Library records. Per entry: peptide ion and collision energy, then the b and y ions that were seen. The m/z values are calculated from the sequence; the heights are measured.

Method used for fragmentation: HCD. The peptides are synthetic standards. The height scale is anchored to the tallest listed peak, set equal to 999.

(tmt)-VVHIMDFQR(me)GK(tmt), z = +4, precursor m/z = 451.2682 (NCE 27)
562.8078 <999> y7^2+
283.1866 <390> b3^2+
565.3660 <370> b3
619.3499 <360> y8^2+
497.2876 <330> y6^2+
428.3070 <290> b2
439.7741 <190> y5^2+
339.7286 <100> b4^2+
462.7624 <60> b6^2+
458.9220 <50> y9^3+
329.2386 <40> b1
413.2357 <30> y8^3+
405.2489 <20> b5^2+
366.2399 <10> y4^2+

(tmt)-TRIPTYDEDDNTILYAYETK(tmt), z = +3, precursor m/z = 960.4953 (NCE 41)
718.3488 <999> b10^2+
477.3234 <839> y2
538.8005 <701> b7^2+
376.2757 <659> y1
775.3702 <617> b11^2+
660.8353 <510> b9^2+
769.4293 <500> y4
606.3660 <468> y3
840.4664 <446> y5
487.3190 <244> b2
825.8940 <244> b12^2+
1003.5298 <181> y6
1076.5938 <149> b7
600.4031 <128> b3
603.3218 <106> b8^2+
1116.6139 <106> y7
1320.6633 <74> b9
331.2179 <64> b1
399.7554 <64> b5^2+
1435.6903 <64> b10
481.2870 <53> b6^2+
882.4361 <53> b13^2+
244.1631 <42> b2^2+
798.5035 <42> b5
837.9249 <42> y12^2+
1205.6364 <42> b8

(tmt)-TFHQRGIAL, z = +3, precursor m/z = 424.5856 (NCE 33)
535.3088 <999> b7^2+
478.7668 <829> b6^2+
570.8274 <619> b8^2+
478.2863 <589> b2
132.1019 <559> y1
657.4042 <270> y6
331.2179 <230> b1
203.1390 <200> y2
450.2561 <190> b5^2+
529.3456 <90> y5
615.3452 <90> b3
308.1762 <80> b3^2+
397.7352 <50> y7^2+
372.2055 <40> b4^2+
471.2694 <30> y8^2+
794.4631 <30> y7
743.4038 <20> b4
956.5264 <20> b6

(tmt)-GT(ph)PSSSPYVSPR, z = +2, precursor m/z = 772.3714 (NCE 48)
287.1917 <999> b1
272.1717 <759> y2
175.1190 <649> y1
718.3882 <430> y6
1076.5371 <310> y10
359.2037 <270> y3
468.2057 <180> b2
458.2722 <170> y4
805.4203 <100> y7
892.4523 <100> y8
979.4843 <100> y9
621.3355 <50> y5

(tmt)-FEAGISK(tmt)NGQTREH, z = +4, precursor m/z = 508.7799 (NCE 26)
634.3398 <999> b4
643.3442 <881> y9^2+
626.3475 <372> b13^3+
429.2319 <274> y9^3+
542.2681 <274> y4
599.8281 <274> y8^2+
156.0768 <255> y1
596.3605 <255> b7^2+
506.2812 <215> b2
509.6127 <215> y12^3+
727.3482 <176> y6
747.4238 <157> b5
841.3911 <137> y7
421.1992 <118> y7^2+
577.3184 <118> b3
670.3267 <98> y5
364.1777 <78> y6^2+
653.3820 <78> b8^2+
728.3969 <78> y11^2+
466.9265 <59> y10^3+
681.8927 <59> b9^2+
335.6670 <39> y5^2+
377.2386 <39> b1
441.2205 <39> y3
485.9337 <39> y11^3+
699.8862 <39> y10^2+
271.6377 <20> y4^2+
400.2212 <20> y8^3+
583.3334 <20> b12^3+

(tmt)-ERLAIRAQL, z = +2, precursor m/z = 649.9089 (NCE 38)
584.3616 <999> b8^2+
484.8138 <829> b6^2+
470.8062 <769> y8^2+
784.5040 <500> y7
520.3323 <480> b7^2+
515.3139 <400> b2
671.4199 <350> y6
359.2128 <320> b1
600.3828 <200> y5
487.2987 <140> y4
628.3979 <140> b3
260.1605 <110> y2
812.5192 <110> b5
940.6050 <110> y8
699.4351 <100> b4
350.2212 <90> b4^2+
132.1019 <60> y1
406.7632 <40> b5^2+

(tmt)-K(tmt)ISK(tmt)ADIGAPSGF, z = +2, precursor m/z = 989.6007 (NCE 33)
665.9367 <999> b6^2+
786.5081 <659> b9^2+
750.9895 <400> b8^2+
407.1925 <240> y4
722.4788 <160> b7^2+
587.4281 <90> b1
878.5504 <90> b11^2+
907.0612 <80> b12^2+
1330.8661 <70> b6
1572.0088 <50> b9
310.1397 <40> y3
700.5121 <40> b2
835.0344 <40> b10^2+
1391.7732 <30> y12
1500.9717 <30> b8
166.0863 <20> y1
478.2296 <20> y5
648.3351 <20> y7
787.5442 <20> b3
1215.8392 <20> b5
1278.6891 <20> y11
1443.9502 <20> b7
1144.8021 <10> b4
1191.6571 <10> y10

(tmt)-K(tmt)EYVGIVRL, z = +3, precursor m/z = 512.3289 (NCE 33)
574.8576 <999> b6^2+
518.3156 <829> b5^2+
358.7390 <599> b2^2+
624.3918 <529> b7^2+
440.2707 <380> b3^2+
489.8049 <310> b4^2+
557.3770 <280> y5
294.2177 <180> b1^2+
656.4454 <180> y6
819.5087 <180> y7
948.5513 <80> y8
132.1019 <60> y1
387.2714 <40> y3
288.2030 <30> y2
500.3555 <30> y4
1035.6239 <30> b5
587.4281 <20> b1